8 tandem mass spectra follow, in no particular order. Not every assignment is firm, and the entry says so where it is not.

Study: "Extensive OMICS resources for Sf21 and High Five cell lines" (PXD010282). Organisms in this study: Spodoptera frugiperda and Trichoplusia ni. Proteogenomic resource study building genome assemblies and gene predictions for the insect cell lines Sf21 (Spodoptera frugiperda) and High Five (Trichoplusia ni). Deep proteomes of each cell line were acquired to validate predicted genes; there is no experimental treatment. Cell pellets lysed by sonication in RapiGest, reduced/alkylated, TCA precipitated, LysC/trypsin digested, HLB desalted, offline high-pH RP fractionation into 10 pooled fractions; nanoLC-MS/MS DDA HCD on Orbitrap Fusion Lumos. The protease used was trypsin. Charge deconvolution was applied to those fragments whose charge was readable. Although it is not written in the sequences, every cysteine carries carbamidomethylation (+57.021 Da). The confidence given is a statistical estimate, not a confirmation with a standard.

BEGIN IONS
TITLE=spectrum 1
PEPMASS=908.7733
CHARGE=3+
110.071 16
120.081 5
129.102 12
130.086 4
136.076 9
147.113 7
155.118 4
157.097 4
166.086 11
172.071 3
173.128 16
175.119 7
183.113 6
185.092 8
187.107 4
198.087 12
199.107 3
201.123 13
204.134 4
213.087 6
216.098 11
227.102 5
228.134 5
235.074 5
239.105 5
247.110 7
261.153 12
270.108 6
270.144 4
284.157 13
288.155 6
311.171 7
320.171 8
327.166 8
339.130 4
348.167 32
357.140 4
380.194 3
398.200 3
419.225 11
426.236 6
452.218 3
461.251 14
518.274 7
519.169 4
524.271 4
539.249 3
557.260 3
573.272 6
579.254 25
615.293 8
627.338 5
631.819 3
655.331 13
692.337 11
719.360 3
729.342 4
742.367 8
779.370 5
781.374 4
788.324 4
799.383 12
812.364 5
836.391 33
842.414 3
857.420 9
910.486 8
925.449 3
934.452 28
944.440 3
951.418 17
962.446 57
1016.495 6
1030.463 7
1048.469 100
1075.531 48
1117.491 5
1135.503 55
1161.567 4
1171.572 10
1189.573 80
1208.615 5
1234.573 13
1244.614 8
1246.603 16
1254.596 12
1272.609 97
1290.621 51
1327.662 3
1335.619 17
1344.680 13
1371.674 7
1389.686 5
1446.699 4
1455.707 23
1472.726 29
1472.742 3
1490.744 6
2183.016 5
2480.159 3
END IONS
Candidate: none found
Neutral mass: 2723.298 Da

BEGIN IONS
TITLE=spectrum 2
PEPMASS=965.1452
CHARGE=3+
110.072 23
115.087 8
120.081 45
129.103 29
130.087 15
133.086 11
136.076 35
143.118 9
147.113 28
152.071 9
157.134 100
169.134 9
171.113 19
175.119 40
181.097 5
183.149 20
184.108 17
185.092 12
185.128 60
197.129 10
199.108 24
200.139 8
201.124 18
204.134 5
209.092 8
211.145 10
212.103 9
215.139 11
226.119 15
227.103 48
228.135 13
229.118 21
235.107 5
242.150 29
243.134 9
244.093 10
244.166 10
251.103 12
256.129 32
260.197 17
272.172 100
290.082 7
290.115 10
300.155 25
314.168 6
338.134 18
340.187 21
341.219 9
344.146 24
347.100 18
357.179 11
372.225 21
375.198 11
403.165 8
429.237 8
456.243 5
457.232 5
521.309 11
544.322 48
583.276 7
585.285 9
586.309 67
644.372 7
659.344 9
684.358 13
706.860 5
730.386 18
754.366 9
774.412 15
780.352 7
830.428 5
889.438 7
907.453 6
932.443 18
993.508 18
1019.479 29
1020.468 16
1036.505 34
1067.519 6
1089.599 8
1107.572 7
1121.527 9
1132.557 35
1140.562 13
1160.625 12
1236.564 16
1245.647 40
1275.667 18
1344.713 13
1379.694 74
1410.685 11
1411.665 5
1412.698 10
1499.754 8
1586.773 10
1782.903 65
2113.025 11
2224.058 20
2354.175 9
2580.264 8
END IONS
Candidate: AIEPELQDNTPVSSHDASTN(-nh3)GLINFLK
Certainty: 0.65
Alternative assignments: none in contention
Neutral mass: 2892.414 Da
Matched peaks: 147.11: y1; 260.20: y2; 204.13: y3++; 521.31: y4; 1089.60: y10; 1160.63: y11; 1275.67: y12; 1412.70: y13; 706.86: y13++; 1499.75: y14; 1586.77: y15; 1782.90: y17; 2113.03: y20; 2354.18: y22; 2580.26: y24; 185.13: b2; 314.17: b3; 129.10: y1-H2O; 130.09: y1-NH3; 2224.06: y21-NH3; 1121.53: b22-H2O++; 157.13: a2; 340.19: internal IEP; 341.22: internal LIN; 357.18: internal LQD; 583.28: internal PELQD; 110.07: imm H; 120.08: imm F

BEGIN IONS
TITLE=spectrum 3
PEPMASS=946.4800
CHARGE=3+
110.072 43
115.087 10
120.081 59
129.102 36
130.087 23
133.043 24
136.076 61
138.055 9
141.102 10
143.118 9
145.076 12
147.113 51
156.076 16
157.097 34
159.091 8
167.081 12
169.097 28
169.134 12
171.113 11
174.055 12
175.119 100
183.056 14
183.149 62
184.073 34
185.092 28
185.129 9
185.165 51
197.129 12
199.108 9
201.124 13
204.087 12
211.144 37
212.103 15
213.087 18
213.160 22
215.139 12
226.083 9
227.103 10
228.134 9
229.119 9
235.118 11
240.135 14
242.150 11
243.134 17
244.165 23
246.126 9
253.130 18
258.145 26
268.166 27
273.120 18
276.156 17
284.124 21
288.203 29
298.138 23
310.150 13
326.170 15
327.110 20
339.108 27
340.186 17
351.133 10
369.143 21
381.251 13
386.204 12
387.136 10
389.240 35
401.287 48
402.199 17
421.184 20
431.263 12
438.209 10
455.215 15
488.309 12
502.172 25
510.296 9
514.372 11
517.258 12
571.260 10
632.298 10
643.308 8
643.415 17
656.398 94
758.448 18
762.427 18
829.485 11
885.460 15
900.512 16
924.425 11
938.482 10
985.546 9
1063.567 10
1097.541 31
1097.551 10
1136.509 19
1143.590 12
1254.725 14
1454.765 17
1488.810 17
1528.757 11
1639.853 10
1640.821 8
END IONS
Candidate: IVPLEDFGGAHPDPN(deam)LTYAADLVNAVK
Certainty: 0.50
Alternative assignments: IVPLEDFGGAHPDPNLTYAADLVNAVK at M+1 (0.35)
Neutral mass: 2836.418 Da
Matched peaks for the leading candidate: 147.11: y1; 431.26: y4; 643.42: y6; 758.45: y7; 829.49: y8; 900.51: y9; 1063.57: y10; 213.16: b2; 129.10: y1-H2O; 130.09: y1-NH3; 185.17: a2; 110.07: imm H; 120.08: imm F; 136.08: imm Y

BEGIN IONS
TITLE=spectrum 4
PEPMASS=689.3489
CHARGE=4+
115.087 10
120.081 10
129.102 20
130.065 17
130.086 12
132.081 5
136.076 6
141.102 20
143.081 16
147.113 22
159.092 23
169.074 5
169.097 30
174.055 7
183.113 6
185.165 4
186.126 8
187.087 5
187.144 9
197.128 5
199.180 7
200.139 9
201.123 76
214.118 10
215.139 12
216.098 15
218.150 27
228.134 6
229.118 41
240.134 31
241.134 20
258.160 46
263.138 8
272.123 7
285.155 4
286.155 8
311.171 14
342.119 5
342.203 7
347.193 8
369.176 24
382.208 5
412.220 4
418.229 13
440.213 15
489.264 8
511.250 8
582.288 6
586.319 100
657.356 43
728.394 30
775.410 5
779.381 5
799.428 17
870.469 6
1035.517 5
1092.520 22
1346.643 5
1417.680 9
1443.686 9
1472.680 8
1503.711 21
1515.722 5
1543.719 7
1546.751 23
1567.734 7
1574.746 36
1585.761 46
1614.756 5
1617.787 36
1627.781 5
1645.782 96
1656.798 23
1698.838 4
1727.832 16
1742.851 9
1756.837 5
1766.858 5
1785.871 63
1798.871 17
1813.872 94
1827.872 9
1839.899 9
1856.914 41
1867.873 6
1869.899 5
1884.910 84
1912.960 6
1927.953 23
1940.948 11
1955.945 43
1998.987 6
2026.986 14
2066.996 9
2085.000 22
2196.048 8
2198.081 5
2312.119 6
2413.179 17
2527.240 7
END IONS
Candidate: no confident match
Neutral mass: 2753.366 Da

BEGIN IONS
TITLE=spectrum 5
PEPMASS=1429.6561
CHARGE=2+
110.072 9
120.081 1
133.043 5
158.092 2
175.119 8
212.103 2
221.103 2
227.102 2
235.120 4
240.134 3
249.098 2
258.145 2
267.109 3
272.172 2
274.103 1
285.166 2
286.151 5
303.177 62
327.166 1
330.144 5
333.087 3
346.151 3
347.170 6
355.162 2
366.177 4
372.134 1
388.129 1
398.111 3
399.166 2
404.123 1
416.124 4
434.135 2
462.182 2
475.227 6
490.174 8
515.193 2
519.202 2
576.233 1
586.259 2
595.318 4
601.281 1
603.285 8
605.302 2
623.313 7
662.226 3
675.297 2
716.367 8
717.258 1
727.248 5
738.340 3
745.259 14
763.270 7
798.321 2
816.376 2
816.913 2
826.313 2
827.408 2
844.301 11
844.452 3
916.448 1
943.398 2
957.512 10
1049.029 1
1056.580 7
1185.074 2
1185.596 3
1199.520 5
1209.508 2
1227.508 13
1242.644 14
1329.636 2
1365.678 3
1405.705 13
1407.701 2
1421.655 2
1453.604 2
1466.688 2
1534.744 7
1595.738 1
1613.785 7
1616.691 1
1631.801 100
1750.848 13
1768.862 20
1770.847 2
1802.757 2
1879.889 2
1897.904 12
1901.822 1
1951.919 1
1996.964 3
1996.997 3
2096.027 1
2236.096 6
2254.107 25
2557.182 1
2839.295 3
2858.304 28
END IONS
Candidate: EFACN(-nh3)GTVVEHPEYGEVLQLQGDQR
Certainty: 0.75
Alternative assignments: none in contention
Neutral mass: 2857.298 Da
Matched peaks: 175.12: y1; 303.18: y2; 475.23: y4; 603.29: y5; 716.37: y6; 957.51: y8; 1056.58: y9; 1242.64: y11; 1405.71: y12; 1534.74: y13; 1631.80: y14; 1768.86: y15; 1897.90: y16; 1996.96: y17; 2096.03: y18; 2254.11: y20; 662.23: b6; 763.27: b7; 1227.51: b11; 1453.60: b13; 158.09: y1-NH3; 285.17: y2-H2O; 286.15: y2-NH3; 586.26: y5-NH3; 827.41: y7-NH3; 1613.79: y14-H2O; 1750.85: y15-H2O; 1879.89: y16-H2O; 2236.10: y20-H2O; 330.14: b3-H2O; 490.17: b4-H2O; 745.26: b7-H2O; 943.40: b9-H2O; 1209.51: b11-H2O; 1199.52: a11; 2858.30: prec; 227.10: internal PE; 235.12: internal HP; 240.13: internal GTV-H2O; 249.10: internal EH-H2O; 258.15: internal GTV; 267.11: internal EH; 355.16: internal N(-nh3)GTV; 366.18: internal VEH; 416.12: internal CN(-nh3)GT; 576.23: internal PEYGE; 675.30: internal PEYGEV; 110.07: imm H; 120.08: imm F; 133.04: imm C(cam)

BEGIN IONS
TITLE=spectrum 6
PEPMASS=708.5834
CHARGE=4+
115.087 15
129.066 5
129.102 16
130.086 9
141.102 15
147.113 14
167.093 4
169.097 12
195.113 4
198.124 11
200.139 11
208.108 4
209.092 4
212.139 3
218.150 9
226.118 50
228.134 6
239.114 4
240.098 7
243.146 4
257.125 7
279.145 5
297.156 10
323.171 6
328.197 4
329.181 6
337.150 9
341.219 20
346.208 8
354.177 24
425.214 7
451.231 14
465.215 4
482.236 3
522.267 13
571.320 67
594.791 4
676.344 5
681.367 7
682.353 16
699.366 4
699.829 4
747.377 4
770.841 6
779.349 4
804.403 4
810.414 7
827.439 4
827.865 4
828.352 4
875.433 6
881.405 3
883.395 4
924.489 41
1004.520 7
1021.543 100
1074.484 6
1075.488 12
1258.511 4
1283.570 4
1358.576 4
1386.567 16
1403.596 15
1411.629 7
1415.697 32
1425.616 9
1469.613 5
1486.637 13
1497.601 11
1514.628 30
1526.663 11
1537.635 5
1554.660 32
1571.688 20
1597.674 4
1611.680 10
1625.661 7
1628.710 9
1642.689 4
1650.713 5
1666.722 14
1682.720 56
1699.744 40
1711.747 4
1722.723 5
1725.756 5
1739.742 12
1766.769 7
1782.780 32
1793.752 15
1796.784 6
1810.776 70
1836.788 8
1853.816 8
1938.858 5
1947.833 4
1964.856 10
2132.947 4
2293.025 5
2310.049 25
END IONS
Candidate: APQPQPQQQQQQEQQPPQQPQQAK with a calcium ion in place of two protons (+37.947 Da) (unlocalised)
Certainty: 0.90
Alternative assignments: none in contention
Neutral mass: 2830.304 Da
Matched peaks: 147.11: y1; 218.15: y2; 346.21: y3; 571.32: y5; 827.44: y7; 924.49: y8; 1021.54: y9; 2310.05: y19; 169.10: b2; 297.16: b3; 522.27: b5; 747.38: b7; 875.43: b8; 1554.66: b13; 1682.72: b14; 1810.78: b15; 2132.95: b18; 129.10: y1-H2O; 130.09: y1-NH3; 200.14: y2-H2O; 328.20: y3-H2O; 329.18: y3-NH3; 682.35: y6-NH3; 810.41: y7-NH3; 1004.52: y9-NH3; 1938.86: y16-H2O; 2293.03: y19-NH3; 279.15: b3-H2O; 1537.64: b13-NH3; 1793.75: b15-NH3; 141.10: a2; 1526.66: a13; 1782.78: a15; 195.11: internal PP; 198.12: internal PQ-CO; 226.12: internal PQ; 257.13: internal QQ; 323.17: internal PQP; 354.18: internal QPQ; 425.21: internal PQQA; 451.23: internal PQPQ; 482.24: internal QPQQ; 676.34: internal PQPQPQ

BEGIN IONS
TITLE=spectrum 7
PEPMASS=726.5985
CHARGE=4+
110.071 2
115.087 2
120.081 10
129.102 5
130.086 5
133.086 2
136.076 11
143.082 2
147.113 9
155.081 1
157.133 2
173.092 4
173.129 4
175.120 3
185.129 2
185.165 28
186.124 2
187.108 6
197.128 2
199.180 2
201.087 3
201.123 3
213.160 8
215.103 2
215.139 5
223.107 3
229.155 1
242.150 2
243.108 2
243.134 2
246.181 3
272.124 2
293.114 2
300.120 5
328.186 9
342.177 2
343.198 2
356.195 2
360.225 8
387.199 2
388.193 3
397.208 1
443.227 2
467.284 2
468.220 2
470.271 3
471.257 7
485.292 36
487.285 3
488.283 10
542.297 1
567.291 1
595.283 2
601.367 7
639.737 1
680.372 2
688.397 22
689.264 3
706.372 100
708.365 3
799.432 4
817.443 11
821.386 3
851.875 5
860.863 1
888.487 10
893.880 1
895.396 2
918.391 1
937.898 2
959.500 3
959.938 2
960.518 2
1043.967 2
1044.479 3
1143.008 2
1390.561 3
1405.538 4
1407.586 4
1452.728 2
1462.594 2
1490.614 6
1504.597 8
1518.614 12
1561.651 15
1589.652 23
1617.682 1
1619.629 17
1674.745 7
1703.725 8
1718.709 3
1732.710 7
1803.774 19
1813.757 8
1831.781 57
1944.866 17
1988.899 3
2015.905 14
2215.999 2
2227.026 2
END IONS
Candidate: LVDVSYGGENGFNQAIELAAESLQNVK, carrying a calcium ion in place of two protons (+37.947 Da) at an undetermined site
Certainty: 0.90
Alternative assignments: none in contention
Neutral mass: 2902.365 Da
Matched peaks: 147.11: y1; 246.18: y2; 360.23: y3; 488.28: y4; 601.37: y5; 688.40: y6; 817.44: y7; 888.49: y8; 2227.03: y21; 213.16: b2; 328.19: b3; 1390.56: b13; 1518.61: b14; 1589.65: b15; 1831.78: b17; 1944.87: b18; 2015.91: b19; 2216.00: b21; 129.10: y1-H2O; 130.09: y1-NH3; 229.16: y2-NH3; 343.20: y3-NH3; 470.27: y4-H2O; 471.26: y4-NH3; 799.43: y7-H2O; 1813.76: b17-H2O; 185.17: a2; 1490.61: a14; 1561.65: a15; 115.09: internal AA-CO; 143.08: internal AA; 157.13: internal AI-CO; 173.09: internal AE-CO; 173.13: internal SL-CO; 185.13: internal AI; 187.11: internal VS; 201.09: internal AE; 201.12: internal SL; 215.10: internal VD; 215.14: internal IE-CO; 242.15: internal LQ; 243.11: internal NQ; 243.13: internal IE; 272.12: internal AAE; 342.18: internal QNV; 356.20: internal LQN; 443.23: internal SLQN; 120.08: imm F; 136.08: imm Y

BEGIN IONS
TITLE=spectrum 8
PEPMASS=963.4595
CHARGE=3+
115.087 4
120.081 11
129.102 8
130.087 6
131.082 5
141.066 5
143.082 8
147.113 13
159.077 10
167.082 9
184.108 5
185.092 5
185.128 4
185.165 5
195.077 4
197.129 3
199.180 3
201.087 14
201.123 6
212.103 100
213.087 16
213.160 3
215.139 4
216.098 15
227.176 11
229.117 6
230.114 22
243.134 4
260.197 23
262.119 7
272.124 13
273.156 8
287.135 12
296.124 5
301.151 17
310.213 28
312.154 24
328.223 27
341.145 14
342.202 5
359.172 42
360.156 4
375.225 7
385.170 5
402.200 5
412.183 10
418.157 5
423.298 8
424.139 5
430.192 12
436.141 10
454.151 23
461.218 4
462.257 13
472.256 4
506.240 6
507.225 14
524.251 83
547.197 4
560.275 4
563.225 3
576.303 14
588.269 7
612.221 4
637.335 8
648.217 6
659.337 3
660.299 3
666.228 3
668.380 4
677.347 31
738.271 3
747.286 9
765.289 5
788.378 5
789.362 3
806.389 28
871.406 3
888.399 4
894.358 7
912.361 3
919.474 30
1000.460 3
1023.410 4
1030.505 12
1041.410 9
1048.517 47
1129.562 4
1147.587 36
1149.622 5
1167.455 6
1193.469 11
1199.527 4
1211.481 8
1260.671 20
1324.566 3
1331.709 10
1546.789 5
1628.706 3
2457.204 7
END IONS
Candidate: ASAAEPDVFETSISQALVELETNSDLK with an aluminium ion in place of three protons (+23.958 Da); the site is not settled
Certainty: 0.90
Alternative assignments: none in contention
Neutral mass: 2887.357 Da
Matched peaks: 147.11: y1; 260.20: y2; 375.23: y3; 462.26: y4; 576.30: y5; 677.35: y6; 806.39: y7; 919.47: y8; 1048.52: y9; 1147.59: y10; 1260.67: y11; 1331.71: y12; 1546.79: y14; 159.08: b2; 230.11: b3; 301.15: b4; 454.15: b5; 666.23: b7; 912.36: b9; 1041.41: b10; 1628.71: b16; 129.10: y1-H2O; 130.09: y1-NH3; 659.34: y6-H2O; 788.38: y7-H2O; 789.36: y7-NH3; 1030.51: y9-H2O; 141.07: b2-H2O; 212.10: b3-H2O; 436.14: b5-H2O; 648.22: b7-H2O; 747.29: b8-H2O; 894.36: b9-H2O; 1023.41: b10-H2O; 1211.48: b12-H2O; 1324.57: b13-H2O; 131.08: a2; 273.16: a4; 115.09: internal AA-CO; 143.08: internal AA; 185.09: internal PD-CO; 185.13: internal AL; 185.17: internal LV-CO; 201.12: internal SI; 213.09: internal PD; 213.16: internal LV; 215.14: internal EL-CO; 216.10: internal SQ; 229.12: internal VE; 243.13: internal EL; 287.14: internal SQA; 312.15: internal PDV; 342.20: internal LVE; 418.16: internal TNSD; 430.19: internal NSDL; 588.27: internal PDVFE; 120.08: imm F